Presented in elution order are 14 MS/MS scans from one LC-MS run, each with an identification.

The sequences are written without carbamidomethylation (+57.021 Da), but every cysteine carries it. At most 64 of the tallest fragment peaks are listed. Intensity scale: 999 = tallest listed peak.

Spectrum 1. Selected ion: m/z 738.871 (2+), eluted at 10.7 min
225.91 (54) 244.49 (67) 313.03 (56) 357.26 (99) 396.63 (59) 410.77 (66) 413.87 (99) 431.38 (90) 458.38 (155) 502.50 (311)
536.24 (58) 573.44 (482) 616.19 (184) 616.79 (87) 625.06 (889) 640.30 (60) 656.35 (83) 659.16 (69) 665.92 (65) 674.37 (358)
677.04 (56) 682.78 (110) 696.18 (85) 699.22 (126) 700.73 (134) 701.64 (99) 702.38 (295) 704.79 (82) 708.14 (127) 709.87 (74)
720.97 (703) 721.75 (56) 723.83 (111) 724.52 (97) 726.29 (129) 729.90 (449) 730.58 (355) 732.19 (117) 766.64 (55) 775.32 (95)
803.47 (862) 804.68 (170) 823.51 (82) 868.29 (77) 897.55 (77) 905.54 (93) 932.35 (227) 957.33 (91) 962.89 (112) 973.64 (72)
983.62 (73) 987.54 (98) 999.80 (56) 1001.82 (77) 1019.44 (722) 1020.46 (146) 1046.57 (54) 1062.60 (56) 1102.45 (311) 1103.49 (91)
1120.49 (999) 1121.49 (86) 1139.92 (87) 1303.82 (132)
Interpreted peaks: 431.38 = y_3, 502.50 = y_4, 573.44 = y_5, 702.38 = y_6, 803.47 = y_7, 932.35 = y_8, 1019.44 = y_9, 1120.49 = y_10, 625.06 = y_11^2+, 357.26 = b_3, 458.38 = b_4, 674.37 = b_6, 775.32 = b_7, 1046.57 = b_10, 656.35 = b_6-18, 729.90 = prec-18^2+, 1020.46 = y_9 iso1, 1121.49 = y_10 iso1
Possible peptides: {"LDKTSETEAAQQR": "99%"}
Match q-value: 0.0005 | Observed mass: 1475.727 Da

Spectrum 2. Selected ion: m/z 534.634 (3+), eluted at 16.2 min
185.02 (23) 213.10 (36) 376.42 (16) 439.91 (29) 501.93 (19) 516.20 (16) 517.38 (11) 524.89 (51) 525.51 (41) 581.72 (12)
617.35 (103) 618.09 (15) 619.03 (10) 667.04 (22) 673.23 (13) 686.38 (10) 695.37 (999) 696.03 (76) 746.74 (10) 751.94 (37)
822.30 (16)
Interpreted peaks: 617.35 = y_12^2+, 667.04 = y_13^2+, 695.37 = y_14^2+, 751.94 = y_15^2+, 213.10 = b_2
Possible peptides: {"VIGVAQSATSKDAVQK": "90%"}
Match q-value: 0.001 | Observed mass: 1600.880 Da

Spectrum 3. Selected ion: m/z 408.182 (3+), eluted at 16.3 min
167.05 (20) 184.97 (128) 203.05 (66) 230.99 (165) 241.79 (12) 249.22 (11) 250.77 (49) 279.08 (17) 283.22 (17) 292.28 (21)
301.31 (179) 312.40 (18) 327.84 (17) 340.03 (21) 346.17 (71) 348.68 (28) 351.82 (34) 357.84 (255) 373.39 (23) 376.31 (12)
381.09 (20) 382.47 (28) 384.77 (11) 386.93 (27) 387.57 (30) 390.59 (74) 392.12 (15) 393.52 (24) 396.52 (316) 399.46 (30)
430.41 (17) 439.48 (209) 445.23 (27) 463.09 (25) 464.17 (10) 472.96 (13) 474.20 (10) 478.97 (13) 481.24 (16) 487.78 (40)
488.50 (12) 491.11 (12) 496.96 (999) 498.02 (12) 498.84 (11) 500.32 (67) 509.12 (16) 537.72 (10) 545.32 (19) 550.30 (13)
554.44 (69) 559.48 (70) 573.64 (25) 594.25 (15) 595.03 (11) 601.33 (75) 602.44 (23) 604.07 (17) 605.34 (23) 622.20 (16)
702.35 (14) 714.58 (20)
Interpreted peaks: 500.32 = y_4, 601.33 = y_5, 301.31 = y_5^2+, 714.58 = y_6, 357.84 = y_6^2+, 439.48 = y_7^2+, 496.96 = y_8^2+, 554.44 = y_9^2+, 230.99 = b_2, 346.17 = b_3, 396.52 = b_7-18^2+, 203.05 = a_2, 602.44 = y_5 iso1
Possible peptides: {"DDDYITSTHR": "99%"}
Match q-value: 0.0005 | Observed mass: 1221.524 Da

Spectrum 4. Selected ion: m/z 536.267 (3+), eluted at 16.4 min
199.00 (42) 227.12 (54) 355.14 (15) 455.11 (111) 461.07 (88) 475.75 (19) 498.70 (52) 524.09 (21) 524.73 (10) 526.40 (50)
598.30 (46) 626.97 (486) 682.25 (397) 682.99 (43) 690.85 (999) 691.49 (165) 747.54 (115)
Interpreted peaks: 691.49 = y_6, 598.30 = y_11^2+, 626.97 = y_12^2+, 690.85 = y_13^2+, 461.07 = y_13^3+, 747.54 = y_14^2+, 498.70 = y_14^3+, 227.12 = b_2, 355.14 = b_3, 455.11 = y_13-18^3+, 526.40 = b_5-17, 199.00 = a_2, 682.25 = y_13-18^2+ or y_13-17^2+
Possible peptides: {"ILQGMNGTTSEGDRK": "90%"}
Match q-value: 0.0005 | Organism: Acetobacterium wieringae | Observed mass: 1605.779 Da

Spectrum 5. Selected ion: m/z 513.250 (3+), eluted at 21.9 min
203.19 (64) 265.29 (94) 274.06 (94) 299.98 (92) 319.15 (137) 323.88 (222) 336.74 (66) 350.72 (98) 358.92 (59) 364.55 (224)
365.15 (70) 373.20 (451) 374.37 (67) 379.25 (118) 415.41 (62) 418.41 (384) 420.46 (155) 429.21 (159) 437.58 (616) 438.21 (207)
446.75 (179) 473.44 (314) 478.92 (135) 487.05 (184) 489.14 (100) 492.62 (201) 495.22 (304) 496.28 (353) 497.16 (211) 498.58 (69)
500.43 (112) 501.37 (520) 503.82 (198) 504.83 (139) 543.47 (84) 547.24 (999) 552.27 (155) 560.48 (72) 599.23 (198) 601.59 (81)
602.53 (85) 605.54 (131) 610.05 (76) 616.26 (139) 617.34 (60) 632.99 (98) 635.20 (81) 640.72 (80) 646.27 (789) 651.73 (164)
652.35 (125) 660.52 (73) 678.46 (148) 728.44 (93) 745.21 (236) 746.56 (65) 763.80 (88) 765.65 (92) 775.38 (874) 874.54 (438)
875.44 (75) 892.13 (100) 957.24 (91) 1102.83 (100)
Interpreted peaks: 319.15 = y_3, 418.41 = y_4, 547.24 = y_5, 274.06 = y_5^2+, 646.27 = y_6, 323.88 = y_6^2+, 775.38 = y_7, 640.72 = y_11^2+, 373.20 = b_3, 487.05 = b_4, 892.13 = b_7, 446.75 = b_7^2+, 496.28 = b_8^2+, 610.05 = b_10^2+, 616.26 = b_5-18, 437.58 = b_7-18^2+, 651.73 = b_11-18^2+, 374.37 = b_3 iso1, 617.34 = b_5-18 iso1
Possible peptides: {"EKDNFEEVEVTAK": "99%"}
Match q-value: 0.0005 | Organism: Anaerotignum neopropionicum | Observed mass: 1536.728 Da

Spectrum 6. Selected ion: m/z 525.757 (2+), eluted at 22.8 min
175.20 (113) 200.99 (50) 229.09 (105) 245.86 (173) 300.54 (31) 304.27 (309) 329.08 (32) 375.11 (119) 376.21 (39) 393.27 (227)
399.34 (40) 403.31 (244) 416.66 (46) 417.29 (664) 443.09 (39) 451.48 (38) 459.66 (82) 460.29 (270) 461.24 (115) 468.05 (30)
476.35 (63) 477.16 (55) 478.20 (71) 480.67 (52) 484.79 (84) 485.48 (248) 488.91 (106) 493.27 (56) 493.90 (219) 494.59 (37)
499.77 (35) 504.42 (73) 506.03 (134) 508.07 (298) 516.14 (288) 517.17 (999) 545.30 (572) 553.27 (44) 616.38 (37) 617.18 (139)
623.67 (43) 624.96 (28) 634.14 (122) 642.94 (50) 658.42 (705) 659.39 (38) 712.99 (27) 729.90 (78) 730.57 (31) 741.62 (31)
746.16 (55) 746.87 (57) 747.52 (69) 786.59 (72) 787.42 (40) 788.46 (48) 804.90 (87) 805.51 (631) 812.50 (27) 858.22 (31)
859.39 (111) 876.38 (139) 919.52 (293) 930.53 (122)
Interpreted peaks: 175.20 = y_1, 304.27 = y_2, 417.29 = y_3, 545.30 = y_4, 658.42 = y_5, 805.51 = y_6, 403.31 = y_6^2+, 919.52 = y_7, 460.29 = y_7^2+, 393.27 = b_3, 506.03 = b_4, 634.14 = b_5, 747.52 = b_6, 876.38 = b_7, 399.34 = y_3-18, 788.46 = y_6-17, 229.09 = b_2-17, 375.11 = b_3-18, 616.38 = b_5-18, 617.18 = b_5-17, 859.39 = b_7-17, 478.20 = a_4, 517.17 = prec-18^2+, 659.39 = y_5 iso1
Possible peptides: {"MNM(+15.99)LQLER": "99%"}
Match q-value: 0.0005 | Observed mass: 1049.499 Da

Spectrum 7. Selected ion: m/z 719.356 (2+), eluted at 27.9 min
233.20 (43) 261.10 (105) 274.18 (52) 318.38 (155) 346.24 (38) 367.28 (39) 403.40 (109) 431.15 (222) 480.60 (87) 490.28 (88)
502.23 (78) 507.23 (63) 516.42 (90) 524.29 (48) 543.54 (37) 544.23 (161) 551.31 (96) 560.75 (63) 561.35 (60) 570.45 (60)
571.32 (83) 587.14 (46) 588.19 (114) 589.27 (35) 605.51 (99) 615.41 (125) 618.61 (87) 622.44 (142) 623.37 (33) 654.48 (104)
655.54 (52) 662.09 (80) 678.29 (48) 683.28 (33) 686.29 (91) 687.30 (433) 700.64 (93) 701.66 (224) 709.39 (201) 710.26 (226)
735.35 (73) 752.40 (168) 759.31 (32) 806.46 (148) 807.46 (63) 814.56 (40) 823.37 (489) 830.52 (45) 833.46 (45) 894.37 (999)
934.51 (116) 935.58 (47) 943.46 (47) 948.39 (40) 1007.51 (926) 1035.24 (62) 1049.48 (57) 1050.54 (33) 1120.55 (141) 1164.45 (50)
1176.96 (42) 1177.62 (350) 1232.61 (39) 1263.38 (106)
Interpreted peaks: 274.18 = y_2, 490.28 = y_4, 605.51 = y_5, 752.40 = y_6, 823.37 = y_7, 894.37 = y_8, 1007.51 = y_9, 1120.55 = y_10, 560.75 = y_10^2+, 1177.62 = y_11, 261.10 = b_2, 318.38 = b_3, 431.15 = b_4, 544.23 = b_5, 615.41 = b_6, 686.29 = b_7, 833.46 = b_8, 948.39 = b_9, 1164.45 = b_11, 1263.38 = b_12, 588.19 = y_5-17, 735.35 = y_6-17, 806.46 = y_7-17, 233.20 = a_2, 516.42 = a_5, 710.26 = prec-18^2+, 807.46 = y_7-17 iso1
Possible peptides: {"M(+15.99)IGIIAAM(+15.99)DSEVR": "99%"}
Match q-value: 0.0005 | Observed mass: 1436.697 Da

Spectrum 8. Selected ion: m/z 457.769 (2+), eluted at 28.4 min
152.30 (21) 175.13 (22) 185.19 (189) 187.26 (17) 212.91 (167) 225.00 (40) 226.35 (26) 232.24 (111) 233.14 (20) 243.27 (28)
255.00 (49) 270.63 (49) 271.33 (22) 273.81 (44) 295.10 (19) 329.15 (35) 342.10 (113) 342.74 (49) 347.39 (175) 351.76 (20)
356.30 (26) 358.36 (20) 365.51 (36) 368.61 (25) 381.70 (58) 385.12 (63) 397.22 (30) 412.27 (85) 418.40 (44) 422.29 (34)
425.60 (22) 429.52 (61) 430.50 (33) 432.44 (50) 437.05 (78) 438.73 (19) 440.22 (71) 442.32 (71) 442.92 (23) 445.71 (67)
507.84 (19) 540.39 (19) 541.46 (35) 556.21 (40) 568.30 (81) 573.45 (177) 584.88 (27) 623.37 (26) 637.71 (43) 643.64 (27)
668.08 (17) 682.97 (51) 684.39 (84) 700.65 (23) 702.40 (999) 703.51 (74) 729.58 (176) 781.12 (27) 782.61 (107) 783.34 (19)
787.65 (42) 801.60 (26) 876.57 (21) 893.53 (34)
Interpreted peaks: 175.13 = y_1, 232.24 = y_2, 347.39 = y_3, 573.45 = y_5, 702.40 = y_6, 212.91 = b_2, 342.10 = b_3, 568.30 = b_5, 329.15 = y_3-18, 684.39 = y_6-18, 185.19 = a_2, 703.51 = y_6 iso1
Possible peptides: {"IVEILDGR": "99%"}
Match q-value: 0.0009 | Observed mass: 913.523 Da

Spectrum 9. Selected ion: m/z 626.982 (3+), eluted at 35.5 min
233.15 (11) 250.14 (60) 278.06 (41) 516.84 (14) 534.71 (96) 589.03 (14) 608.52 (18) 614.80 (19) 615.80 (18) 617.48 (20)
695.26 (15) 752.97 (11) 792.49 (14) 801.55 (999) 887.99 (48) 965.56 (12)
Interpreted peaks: 801.55 = y_14^2+, 534.71 = y_14^3+, 278.06 = b_2, 250.14 = a_2
Possible peptides: {"NYPDQNDPLKLDAFTK": "90%"}
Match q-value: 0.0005 | Organism: Acetobacterium wieringae | Observed mass: 1877.924 Da

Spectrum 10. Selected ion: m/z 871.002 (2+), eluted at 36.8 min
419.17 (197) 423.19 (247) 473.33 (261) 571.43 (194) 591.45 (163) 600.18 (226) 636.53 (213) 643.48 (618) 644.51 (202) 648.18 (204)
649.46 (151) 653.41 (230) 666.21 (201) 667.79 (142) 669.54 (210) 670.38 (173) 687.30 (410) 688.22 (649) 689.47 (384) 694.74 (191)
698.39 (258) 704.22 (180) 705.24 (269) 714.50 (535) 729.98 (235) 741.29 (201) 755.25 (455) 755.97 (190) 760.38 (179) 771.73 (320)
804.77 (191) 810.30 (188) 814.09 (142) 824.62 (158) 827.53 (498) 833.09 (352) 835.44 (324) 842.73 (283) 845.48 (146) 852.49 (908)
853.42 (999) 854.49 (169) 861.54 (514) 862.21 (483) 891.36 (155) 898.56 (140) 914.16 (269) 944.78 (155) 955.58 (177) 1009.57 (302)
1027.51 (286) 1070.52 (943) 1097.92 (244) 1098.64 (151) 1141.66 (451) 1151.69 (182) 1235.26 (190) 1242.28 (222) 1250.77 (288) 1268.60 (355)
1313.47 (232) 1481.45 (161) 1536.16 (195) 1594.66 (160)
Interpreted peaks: 473.33 = y_4, 643.48 = y_6, 714.50 = y_7, 827.53 = y_8, 898.56 = y_9, 955.58 = y_10, 1070.52 = y_11, 1141.66 = y_12, 571.43 = y_12^2+, 600.18 = b_6, 1027.51 = b_11, 1098.64 = b_12, 1268.60 = b_14, 653.41 = b_7-18, 1009.57 = b_11-18, 1151.69 = b_13-18, 1250.77 = b_14-18, 861.54 = prec-18^2+, 644.51 = y_6 iso1
Possible peptides: {"QVVTATADGAIAAVNVIK": "99%"}
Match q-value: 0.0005 | Organism: Acetobacterium wieringae | Observed mass: 1739.989 Da

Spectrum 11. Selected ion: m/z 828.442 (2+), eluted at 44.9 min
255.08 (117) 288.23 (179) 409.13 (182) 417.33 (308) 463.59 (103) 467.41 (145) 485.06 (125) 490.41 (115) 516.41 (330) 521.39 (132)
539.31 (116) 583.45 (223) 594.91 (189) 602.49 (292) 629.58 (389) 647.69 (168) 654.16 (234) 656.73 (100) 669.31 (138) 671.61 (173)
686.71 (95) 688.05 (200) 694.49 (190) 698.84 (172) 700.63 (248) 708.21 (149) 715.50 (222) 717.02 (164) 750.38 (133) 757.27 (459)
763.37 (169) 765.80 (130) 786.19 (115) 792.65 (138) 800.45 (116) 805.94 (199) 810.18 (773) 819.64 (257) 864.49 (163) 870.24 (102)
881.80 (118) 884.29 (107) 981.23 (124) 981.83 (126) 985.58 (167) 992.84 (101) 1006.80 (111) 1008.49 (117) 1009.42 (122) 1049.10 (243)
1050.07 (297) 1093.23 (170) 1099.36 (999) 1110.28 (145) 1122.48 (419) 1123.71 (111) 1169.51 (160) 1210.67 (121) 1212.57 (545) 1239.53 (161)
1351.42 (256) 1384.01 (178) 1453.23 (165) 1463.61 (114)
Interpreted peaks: 288.23 = y_2, 417.33 = y_3, 516.41 = y_4, 629.58 = y_5, 700.63 = y_6, 757.27 = y_7, 985.58 = y_9, 1099.36 = y_10, 1212.57 = y_11, 1239.53 = b_12, 539.31 = b_5-18, 1009.42 = b_10-18, 1122.48 = b_11-18, 671.61 = y_12^2+ or b_6, 819.64 = prec-18^2+
Possible peptides: {"ENAELNDLGALVEIR": "90%"}
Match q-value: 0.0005 | Organism: Acetobacterium wieringae | Observed mass: 1654.869 Da

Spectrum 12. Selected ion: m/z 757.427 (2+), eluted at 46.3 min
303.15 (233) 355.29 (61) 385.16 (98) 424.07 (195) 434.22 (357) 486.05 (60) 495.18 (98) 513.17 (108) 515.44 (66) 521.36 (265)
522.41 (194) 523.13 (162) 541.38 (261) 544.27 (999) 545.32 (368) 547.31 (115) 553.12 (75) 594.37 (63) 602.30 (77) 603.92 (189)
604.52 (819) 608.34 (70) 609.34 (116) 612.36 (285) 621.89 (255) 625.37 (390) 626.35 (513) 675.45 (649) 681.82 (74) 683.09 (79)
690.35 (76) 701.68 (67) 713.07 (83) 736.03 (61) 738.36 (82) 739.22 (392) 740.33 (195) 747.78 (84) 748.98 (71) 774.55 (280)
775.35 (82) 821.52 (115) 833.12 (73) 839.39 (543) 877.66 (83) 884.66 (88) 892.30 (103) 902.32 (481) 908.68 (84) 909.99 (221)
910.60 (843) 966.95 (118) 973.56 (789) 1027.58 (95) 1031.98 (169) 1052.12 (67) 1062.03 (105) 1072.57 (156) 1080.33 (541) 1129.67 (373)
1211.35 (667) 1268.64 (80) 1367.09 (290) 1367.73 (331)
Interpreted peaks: 303.15 = y_3, 434.22 = y_4, 547.31 = y_5, 604.52 = y_6, 675.45 = y_7, 774.55 = y_8, 902.32 = y_9, 973.56 = y_10, 1072.57 = y_11, 1129.67 = y_12, 621.89 = y_13^2+, 385.16 = b_4, 541.38 = b_6, 612.36 = b_7, 839.39 = b_9, 910.60 = b_10, 1268.64 = b_14, 1367.73 = b_15, 424.07 = b_5-18, 523.13 = b_6-18, 594.37 = b_7-18, 821.52 = b_9-18, 513.17 = a_6, 775.35 = y_8 iso1
Possible peptides: {"GDVLGVAQVAGIMGVK": "99%"}
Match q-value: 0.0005 | Organism: Acetobacterium wieringae | Observed mass: 1512.839 Da

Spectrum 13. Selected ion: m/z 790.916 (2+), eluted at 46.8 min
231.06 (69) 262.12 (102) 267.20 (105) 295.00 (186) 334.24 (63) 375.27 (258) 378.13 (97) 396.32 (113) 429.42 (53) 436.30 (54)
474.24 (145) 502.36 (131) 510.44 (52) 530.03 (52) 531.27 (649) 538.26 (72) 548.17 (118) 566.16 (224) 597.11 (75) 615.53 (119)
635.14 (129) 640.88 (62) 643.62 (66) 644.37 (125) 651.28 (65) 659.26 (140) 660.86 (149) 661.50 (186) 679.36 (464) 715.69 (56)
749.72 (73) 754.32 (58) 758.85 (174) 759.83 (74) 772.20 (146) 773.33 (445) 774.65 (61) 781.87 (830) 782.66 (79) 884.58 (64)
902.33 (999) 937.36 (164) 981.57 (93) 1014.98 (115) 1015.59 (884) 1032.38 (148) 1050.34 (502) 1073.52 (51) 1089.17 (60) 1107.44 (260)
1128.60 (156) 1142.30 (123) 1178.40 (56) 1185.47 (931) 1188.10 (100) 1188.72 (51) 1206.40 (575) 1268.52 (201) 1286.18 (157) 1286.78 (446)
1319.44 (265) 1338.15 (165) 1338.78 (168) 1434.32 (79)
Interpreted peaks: 262.12 = y_2, 375.27 = y_3, 474.24 = y_4, 531.27 = y_5, 644.37 = y_6, 773.33 = y_7, 902.33 = y_8, 1015.59 = y_9, 1128.60 = y_10, 1185.47 = y_11, 1286.78 = y_12, 643.62 = y_12^2+, 295.00 = b_2, 566.16 = b_5, 679.36 = b_6, 937.36 = b_8, 1050.34 = b_9, 1107.44 = b_10, 1206.40 = b_11, 1319.44 = b_12, 884.58 = y_8-18, 1268.52 = y_12-18, 378.13 = b_3-18, 548.17 = b_5-18, 1032.38 = b_9-18, 267.20 = a_2, 538.26 = a_5, 651.28 = a_6, 781.87 = prec-18^2+
Possible peptides: {"M(+15.99)FTGLIEEIGVIDK": "99%"}
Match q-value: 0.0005 | Organism: Anaerotignum neopropionicum | Observed mass: 1579.817 Da

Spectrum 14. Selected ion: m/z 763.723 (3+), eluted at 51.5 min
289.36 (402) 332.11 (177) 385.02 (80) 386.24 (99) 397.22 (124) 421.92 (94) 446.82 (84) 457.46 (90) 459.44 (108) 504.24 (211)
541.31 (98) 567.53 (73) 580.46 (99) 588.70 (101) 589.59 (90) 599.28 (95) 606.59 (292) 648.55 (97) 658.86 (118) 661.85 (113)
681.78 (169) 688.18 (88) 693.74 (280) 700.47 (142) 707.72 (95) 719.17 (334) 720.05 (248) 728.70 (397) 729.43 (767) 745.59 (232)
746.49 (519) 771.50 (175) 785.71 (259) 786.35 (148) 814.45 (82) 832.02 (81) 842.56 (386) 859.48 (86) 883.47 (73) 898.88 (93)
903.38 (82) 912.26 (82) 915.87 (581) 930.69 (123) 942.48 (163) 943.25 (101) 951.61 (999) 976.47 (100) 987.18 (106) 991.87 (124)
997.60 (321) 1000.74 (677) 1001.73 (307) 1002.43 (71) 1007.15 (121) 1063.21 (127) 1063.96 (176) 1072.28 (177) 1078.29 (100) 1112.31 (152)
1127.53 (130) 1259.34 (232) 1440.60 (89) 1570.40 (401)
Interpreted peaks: 289.36 = y_2, 459.44 = y_4, 606.59 = y_5, 580.46 = y_11^2+, 930.69 = b_9, 729.43 = b_15^2+, 786.35 = b_16^2+, 842.56 = b_17^2+, 915.87 = b_18^2+, 951.61 = b_19^2+, 1002.43 = y_19-18^2+
Possible peptides: {"VPAYSPESVAEQGAALLM(+15.99)AVNR": "90%"}
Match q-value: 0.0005 | Organism: Anaerotignum neopropionicum | Observed mass: 2288.147 Da

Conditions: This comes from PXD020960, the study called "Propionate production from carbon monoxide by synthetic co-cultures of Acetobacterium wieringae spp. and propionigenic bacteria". The study's record names Acetobacterium wieringae and Anaerotignum neopropionicum DSM 3847. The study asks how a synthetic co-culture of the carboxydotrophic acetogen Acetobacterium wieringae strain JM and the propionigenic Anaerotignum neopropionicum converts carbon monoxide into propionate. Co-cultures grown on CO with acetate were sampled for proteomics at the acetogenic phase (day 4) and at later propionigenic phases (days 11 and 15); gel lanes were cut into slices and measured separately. The protease used was trypsin. These are CID spectra acquired on LTQ Orbitrap. The fragment scans are low resolution (about ±0.5 m/z).